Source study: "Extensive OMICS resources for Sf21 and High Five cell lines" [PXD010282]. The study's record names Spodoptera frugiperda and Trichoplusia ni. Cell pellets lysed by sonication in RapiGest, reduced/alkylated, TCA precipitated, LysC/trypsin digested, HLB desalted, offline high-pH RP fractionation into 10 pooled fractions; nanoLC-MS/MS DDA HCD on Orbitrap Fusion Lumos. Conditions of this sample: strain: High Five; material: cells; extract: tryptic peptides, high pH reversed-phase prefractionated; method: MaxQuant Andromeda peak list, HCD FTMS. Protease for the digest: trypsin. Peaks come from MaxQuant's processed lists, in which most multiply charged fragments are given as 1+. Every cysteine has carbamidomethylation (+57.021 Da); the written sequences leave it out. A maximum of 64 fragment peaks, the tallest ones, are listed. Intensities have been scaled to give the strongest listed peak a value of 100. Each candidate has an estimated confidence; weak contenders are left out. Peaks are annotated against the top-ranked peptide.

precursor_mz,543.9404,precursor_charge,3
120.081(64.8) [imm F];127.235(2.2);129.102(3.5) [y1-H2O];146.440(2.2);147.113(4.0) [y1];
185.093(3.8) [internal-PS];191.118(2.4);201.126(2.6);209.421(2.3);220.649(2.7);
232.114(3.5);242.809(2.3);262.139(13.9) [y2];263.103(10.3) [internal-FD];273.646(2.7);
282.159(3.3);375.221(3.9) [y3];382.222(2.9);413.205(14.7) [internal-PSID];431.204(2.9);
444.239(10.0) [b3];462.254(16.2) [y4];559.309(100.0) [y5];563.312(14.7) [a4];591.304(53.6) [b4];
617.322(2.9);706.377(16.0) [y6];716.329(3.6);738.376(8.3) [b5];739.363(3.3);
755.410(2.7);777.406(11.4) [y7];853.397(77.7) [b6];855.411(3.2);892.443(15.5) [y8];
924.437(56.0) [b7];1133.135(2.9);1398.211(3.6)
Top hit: RTWFFDAFPSIDK (confident)
Bonds covered: 10 of 12; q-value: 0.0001